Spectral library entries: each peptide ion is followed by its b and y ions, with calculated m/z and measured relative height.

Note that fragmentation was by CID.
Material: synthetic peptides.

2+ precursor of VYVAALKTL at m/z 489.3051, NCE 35
233.150 : 46 [y2]
263.139 : 66 [b2]
358.239 : 8 [y7++]
361.245 : 23 [y3]
362.207 : 43 [b3]
373.234 : 1 [b7++]
423.758 : 18 [b8++]
433.245 : 22 [b4]
439.771 : 2 [y8++]
474.329 : 27 [y4]
504.282 : 17 [b5]
545.366 : 38 [y5]
616.403 : 73 [y6]
617.366 : 67 [b6]
715.471 : 100 [y7]
745.461 : 45 [b7]
846.508 : 34 [b8]
878.535 : 2 [y8]

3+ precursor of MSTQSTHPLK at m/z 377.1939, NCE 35
147.113 : 4 [y1]
219.080 : 7 [b2]
298.182 : 18 [y5++]
341.698 : 14 [y6++]
357.250 : 7 [y3]
405.727 : 5 [y7++]
435.692 : 3 [b8++]
448.186 : 1 [b4]
456.251 : 50 [y8++]
492.234 : 2 [b9++]
494.309 : 2 [y4]
499.767 : 100 [y9++]
682.388 : 3 [y6]

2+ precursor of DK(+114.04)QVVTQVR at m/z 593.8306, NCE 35
175.119 : 5 [y1]
274.187 : 12 [y2]
358.172 : 26 [b2]
402.246 : 21 [y3]
457.241 : 2 [b7++]
486.231 : 32 [b3]
503.294 : 100 [y4]
536.317 : 38 [y8++]
585.299 : 76 [b4]
602.362 : 76 [y5]
684.367 : 49 [b5]
701.430 : 57 [y6]
785.415 : 11 [b6]
829.489 : 87 [y7]
913.474 : 8 [b7]
1012.542 : 14 [b8]

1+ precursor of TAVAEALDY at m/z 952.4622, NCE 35
272.160 : 1 [b3]
343.198 : 2 [b4]
410.192 : 1 [y3]
472.240 : 8 [b5]
481.229 : 1 [y4]
543.277 : 27 [b6]
610.272 : 7 [y5]
656.361 : 51 [b7]
681.309 : 8 [y6]
771.388 : 100 [b8]
780.377 : 7 [y7]

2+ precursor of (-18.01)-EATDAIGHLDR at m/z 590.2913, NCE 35
175.119 : 6 [y1]
284.124 : 4 [b3]
290.146 : 8 [y2]
299.159 : 4 [y5++]
355.701 : 3 [y6++]
391.219 : 32 [y7++]
399.151 : 52 [b4]
403.230 : 19 [y3]
448.733 : 8 [y8++]
470.188 : 76 [b5]
499.257 : 9 [y9++]
503.235 : 1 [b10++]
540.289 : 24 [y4]
583.272 : 2 [b6]
597.310 : 100 [y5]
640.294 : 5 [b7]
710.394 : 37 [y6]
777.353 : 15 [b8]
781.432 : 9 [y7]
890.437 : 9 [b9]
896.458 : 3 [y8]
1005.464 : 15 [b10]

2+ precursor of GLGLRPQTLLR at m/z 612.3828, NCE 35
175.119 : 5 [y1]
228.134 : 7 [b3]
288.203 : 3 [y2]
341.218 : 3 [b4]
364.227 : 3 [y6++]
401.287 : 3 [y3]
412.243 : 5 [b8++]
442.277 : 2 [y7++]
468.785 : 6 [b9++]
497.319 : 25 [b5]
498.819 : 6 [y8++]
502.335 : 5 [y4]
525.327 : 3 [b10++]
527.330 : 5 [y9++]
583.872 : 15 [y10++]
630.393 : 3 [y5]
722.431 : 6 [b7]
727.446 : 100 [y6]
823.478 : 11 [b8]
936.562 : 25 [b9]
1049.647 : 47 [b10]